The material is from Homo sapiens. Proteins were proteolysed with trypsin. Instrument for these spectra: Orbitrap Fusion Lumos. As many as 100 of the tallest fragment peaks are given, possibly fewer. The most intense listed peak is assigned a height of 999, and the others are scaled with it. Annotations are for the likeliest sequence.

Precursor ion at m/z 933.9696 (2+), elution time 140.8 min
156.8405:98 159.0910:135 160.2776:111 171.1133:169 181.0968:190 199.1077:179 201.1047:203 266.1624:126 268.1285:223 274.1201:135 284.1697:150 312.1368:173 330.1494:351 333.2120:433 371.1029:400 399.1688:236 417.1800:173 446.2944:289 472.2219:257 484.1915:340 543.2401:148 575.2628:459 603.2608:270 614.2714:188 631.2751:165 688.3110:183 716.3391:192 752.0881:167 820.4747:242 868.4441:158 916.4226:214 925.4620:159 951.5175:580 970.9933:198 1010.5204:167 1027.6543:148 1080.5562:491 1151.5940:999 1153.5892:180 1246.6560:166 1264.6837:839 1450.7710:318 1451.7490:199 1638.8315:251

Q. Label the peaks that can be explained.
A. 333.2120 [y(3) +SVK]; 446.2944 [y(4) +I]; 820.4747 [y(8)]; 951.5175 [y(9) +M]; 1080.5562 [y(10) +E]; 1151.5940 [y(11) +A]; 1264.6837 [y(12) +L]; 1450.7710 [y(13) +W]; 1638.8315 [y(15) +TS]; 868.4441 [y(16)^2 +P]; 330.1494 [b(3) +MPT]; 417.1800 [b(4) +S]; 603.2608 [b(5) +W]; 716.3391 [b(6) +L]; 916.4226 [b(8) +AE]; 1246.6560 [y(12)-H2O]; 312.1368 [b(3)-H2O]; 399.1688 [b(4)-H2O]; 201.1047 [a(2)]; 575.2628 [a(5)]; 925.4620 [precursor-NH3^2]; 171.1133 [internal PT-CO]; 181.0968 [internal PT-H2O]; 199.1077 [internal PT]; 274.1201 [internal SW]; 159.0910 [imm. W]

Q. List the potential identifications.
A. MPTSWLAEMTSSVISVK
Conf.: 99%
Other possibilities: none close

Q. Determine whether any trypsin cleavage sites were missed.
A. Missed sites: 0.

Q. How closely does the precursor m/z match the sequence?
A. Since the calculated m/z is 933.9706, the error works out to -1.1 ppm.

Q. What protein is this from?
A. Coxsackievirus and adenovirus receptor (CXADR, P78310), residues 184 to 200.

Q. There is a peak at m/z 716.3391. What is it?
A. At m/z 716.3391 the ion is b(6), which denotes the first 6 residues (MPTSWL), charge 1+.